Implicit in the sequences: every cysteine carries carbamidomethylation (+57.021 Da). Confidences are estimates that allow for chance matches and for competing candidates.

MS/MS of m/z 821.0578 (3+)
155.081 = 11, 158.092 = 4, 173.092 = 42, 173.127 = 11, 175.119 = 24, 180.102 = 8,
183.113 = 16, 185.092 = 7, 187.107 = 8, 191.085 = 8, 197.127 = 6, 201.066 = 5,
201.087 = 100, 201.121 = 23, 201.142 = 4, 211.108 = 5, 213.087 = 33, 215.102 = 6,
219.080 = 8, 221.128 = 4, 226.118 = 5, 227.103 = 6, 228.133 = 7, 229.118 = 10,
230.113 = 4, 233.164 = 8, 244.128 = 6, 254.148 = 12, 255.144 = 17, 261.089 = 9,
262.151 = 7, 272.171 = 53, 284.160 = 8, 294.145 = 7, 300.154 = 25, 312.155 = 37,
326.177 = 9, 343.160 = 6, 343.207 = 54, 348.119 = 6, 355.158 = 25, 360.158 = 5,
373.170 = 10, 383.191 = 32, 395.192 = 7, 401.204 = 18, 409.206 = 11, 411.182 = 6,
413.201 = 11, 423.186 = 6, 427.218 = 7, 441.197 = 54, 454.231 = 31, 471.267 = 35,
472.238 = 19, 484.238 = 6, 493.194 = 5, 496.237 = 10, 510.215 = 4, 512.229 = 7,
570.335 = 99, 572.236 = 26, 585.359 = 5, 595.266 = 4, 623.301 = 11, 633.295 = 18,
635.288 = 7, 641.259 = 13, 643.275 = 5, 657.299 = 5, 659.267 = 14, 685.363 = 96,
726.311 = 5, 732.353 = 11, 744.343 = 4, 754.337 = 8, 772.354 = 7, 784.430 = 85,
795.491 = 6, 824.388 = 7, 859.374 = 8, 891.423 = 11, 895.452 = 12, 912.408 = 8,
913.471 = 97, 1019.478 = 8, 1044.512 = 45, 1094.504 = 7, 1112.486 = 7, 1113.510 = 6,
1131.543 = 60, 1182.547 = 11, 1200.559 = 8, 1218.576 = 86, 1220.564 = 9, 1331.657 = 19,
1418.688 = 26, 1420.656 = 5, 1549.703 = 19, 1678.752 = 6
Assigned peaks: 201.087 [b2] | 570.335 [y5] | 913.471 [y8] | 685.363 [y6] | 1218.576 [y11] | 784.430 [y7] | 1131.543 [y10] | 441.197 [internal-PDVE] | 343.207 [y3] | 272.171 [y2] | 1044.512 [y9] | 173.092 [a2] | 312.155 [internal-PDV] | 471.267 [y4] | 213.087 [internal-PD] | 383.191 [b4-H2O] | 454.231 [b5-H2O] | 572.236 [internal-PDVEM] | 1418.688 [y13] | 300.154 [b3] | 175.119 [y1] | 201.121 [internal-VT] | 1331.657 [y12] | 472.238 [b5] | 401.204 [b4] | 255.144 [y2-NH3] | 183.113 [internal-VT-H2O] | 659.267 [internal-PDVEMS] | 173.127 [internal-VT-CO] | 229.118 [internal-EV] | 261.089 [internal-EM] | 326.177 [y3-NH3] | 219.080 [internal-MS] | 187.107 [internal-DV-CO] | 1200.559 [y11-H2O] | 191.085 [internal-MS-CO] | 185.092 [internal-PD-CO] | 228.133 [internal-VQ] | 1112.486 [b11-H2O] | 348.119 [internal-EMS] | 343.160 [internal-DVQ] | 215.102 [internal-DV] | 211.108 [internal-EV-H2O] | 360.158 [internal-VEM] | 158.092 [y1-NH3]
Candidates, best first:
1. AEVTAPDVEMSLSSMEVDVQAPR [firm]
Precursor error: +0.1 ppm | Matched intensity: 76% | Bond coverage: 17 of 22 | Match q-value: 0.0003 | Species: Homo sapiens

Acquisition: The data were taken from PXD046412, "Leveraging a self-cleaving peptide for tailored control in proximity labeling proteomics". The material is from Homo sapiens. The study tests a T2A self-cleaving peptide and a non-cleavable mutant as matched controls for TurboID proximity labeling, so that the protein of interest is present in both experimental and control setups. It is applied to find interactors of the glucocorticoid receptor and the SARS-CoV-2 nucleocapsid and NSP7 proteins in doxycycline-inducible human cells. Sample conditions: material: cells; extract: streptavidin pull-down of biotinylated proteins. The peptides come from proteins digested with trypsin. The data come from Q Exactive HF. Fragment m/z values are singly charged equivalents where a charge could be assigned, and as recorded otherwise.